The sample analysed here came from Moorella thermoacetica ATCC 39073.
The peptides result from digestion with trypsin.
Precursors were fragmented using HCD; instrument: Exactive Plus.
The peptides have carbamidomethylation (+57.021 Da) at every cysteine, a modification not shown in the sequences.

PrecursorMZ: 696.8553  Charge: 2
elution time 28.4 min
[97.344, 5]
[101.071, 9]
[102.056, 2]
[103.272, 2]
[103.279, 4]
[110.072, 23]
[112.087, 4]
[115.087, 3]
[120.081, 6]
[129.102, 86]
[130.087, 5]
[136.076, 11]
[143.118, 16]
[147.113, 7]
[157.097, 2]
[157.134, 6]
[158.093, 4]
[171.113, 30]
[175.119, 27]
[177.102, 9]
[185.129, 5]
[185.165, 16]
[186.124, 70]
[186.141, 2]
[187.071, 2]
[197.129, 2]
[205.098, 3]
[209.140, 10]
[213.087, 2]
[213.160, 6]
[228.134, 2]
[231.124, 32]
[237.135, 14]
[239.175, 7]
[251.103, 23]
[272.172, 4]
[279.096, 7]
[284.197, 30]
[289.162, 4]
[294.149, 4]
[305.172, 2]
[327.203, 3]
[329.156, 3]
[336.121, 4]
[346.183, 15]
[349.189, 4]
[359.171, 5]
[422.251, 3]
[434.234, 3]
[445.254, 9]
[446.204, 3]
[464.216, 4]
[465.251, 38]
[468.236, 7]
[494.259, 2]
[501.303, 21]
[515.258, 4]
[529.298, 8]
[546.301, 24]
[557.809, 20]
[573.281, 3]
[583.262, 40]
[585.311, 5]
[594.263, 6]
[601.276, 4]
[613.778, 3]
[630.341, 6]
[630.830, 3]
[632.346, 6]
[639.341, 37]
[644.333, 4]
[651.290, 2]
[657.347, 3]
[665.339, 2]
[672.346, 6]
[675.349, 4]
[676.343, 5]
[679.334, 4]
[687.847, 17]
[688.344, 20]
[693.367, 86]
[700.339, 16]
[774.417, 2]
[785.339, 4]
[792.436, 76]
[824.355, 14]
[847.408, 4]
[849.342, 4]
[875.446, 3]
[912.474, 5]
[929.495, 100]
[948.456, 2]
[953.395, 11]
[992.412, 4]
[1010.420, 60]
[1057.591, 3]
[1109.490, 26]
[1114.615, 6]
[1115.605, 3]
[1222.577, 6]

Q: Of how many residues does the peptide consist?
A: The peptide has 12 residues.

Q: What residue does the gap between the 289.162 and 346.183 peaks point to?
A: The spacing comes out at 57.021. That corresponds to glycine (G), residue mass 57.021.

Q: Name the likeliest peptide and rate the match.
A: DYGKHVFTVGNR 99%

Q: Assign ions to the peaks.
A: immonium H 110.072, immonium R-NH3 112.087, immonium F 120.081, int VG-CO 129.102, immonium Y 136.076, int VG 157.097, y1-NH3 158.093, y1 175.119, int GK 186.124, int HV-CO 209.140, int HV 237.135, a2 251.103, b2 279.096, y2 289.162, y3-NH3 329.156, b3 336.121, y3 346.183, int YGK 349.189, int GKHV 422.251, y4 445.254, b4-H2O 446.204, b4 464.216, y8^2 465.251, b9-H2O^2 515.258, y9^2 529.298, y5 546.301, y10^2 557.809, a5 573.281, b5-H2O 583.262, b5 601.276, y11-H2O^2 630.341, y11-NH3^2 630.830, y11^2 639.341, a6 672.346, y6-NH3 676.343, p-H2O^2 687.847, p-NH3^2 688.344, y6 693.367, b6 700.339, y7 792.436, b7 847.408, y8-NH3 912.474, y8 929.495, b8 948.456, y9 1057.591, y10 1114.615

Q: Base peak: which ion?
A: Ion y8 is the peak at m/z 929.495: the last 8 residues (HVFTVGNR), charge 1+.